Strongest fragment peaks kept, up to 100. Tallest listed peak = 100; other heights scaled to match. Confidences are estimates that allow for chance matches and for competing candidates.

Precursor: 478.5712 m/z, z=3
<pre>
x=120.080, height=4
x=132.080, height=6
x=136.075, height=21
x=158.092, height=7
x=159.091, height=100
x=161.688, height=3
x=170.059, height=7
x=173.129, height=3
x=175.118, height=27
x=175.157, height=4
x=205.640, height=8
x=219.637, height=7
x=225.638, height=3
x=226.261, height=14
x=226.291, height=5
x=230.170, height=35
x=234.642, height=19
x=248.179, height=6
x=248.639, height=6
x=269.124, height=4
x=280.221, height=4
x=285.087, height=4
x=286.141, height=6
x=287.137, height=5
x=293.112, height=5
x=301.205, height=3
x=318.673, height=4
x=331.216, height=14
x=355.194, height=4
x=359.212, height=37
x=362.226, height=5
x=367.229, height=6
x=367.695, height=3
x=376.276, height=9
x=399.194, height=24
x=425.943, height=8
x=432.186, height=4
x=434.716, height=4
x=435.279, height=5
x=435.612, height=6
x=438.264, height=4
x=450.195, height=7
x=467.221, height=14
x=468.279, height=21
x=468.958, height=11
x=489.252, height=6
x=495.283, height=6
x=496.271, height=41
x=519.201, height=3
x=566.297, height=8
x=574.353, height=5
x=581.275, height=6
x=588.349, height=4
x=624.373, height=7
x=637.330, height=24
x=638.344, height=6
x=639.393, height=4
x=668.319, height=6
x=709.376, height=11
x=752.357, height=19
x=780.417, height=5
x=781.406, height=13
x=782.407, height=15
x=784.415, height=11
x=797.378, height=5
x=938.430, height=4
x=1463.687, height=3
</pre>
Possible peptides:
#1 (+229.16)-EHWDAVYER | 99%
Monoisotopic mass: 1432.6938 Da | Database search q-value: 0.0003 | Species: Homo sapiens | Observed mass: 1432.692 Da
Interpreted peaks: 159.091 -> W immonium; 496.271 -> b2; 359.212 -> b1; 230.170 -> whole tag; 175.118 -> y1; 399.194 -> b4++; 637.330 -> y5; 136.075 -> Y immonium; 468.279 -> a2; 752.357 -> y6; 331.216 -> a1; 467.221 -> y3; 566.297 -> y4; 158.092 -> y1-NH3; 450.195 -> y3-NH3; 248.639 -> b2++; 286.141 -> internal DAV; 287.137 -> y2-NH3; 797.378 -> b4; 293.112 -> internal YE; 938.430 -> y7; 434.716 -> b5++

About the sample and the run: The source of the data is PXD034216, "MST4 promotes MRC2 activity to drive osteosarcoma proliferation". The sample comes from Homo sapiens. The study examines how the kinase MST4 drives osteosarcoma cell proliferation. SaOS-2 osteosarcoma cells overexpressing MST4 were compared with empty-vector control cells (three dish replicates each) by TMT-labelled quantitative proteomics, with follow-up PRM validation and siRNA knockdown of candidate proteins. Sample details: strain: SaOS-2; material: osteosarcoma cells; tmt mix: MST4 overexpression and empty vector control, three replicates each. The digest was prepared with trypsin. Fragmentation was carried out by HCD, with Orbitrap Fusion as the instrument.